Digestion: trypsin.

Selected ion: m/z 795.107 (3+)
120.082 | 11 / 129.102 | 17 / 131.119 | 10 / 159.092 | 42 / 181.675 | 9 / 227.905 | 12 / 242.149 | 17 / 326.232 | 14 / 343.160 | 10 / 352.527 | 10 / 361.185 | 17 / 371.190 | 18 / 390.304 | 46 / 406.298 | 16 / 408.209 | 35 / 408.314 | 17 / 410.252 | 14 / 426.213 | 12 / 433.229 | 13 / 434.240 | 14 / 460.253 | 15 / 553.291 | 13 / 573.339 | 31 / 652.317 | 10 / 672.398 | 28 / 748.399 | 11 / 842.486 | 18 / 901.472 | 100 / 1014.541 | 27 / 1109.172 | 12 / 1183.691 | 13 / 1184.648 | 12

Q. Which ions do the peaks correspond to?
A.
361.185 y3
460.253 y4
573.339 y5
672.398 y6
901.472 y8
1014.541 y9
242.149 b2
371.190 b3
842.486 b7
1183.691 b10
343.160 internal IND
159.092 W immonium

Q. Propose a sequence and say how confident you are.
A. LQELMKVLIDWINDVLVGER, probability 99%

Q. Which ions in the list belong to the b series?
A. b2, b3, b7 and b10.

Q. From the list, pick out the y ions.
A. y3, y4, y5, y6, y8 and y9.

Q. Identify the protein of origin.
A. Alpha-parvin (PARVA, Q9NVD7), residues 94 to 113.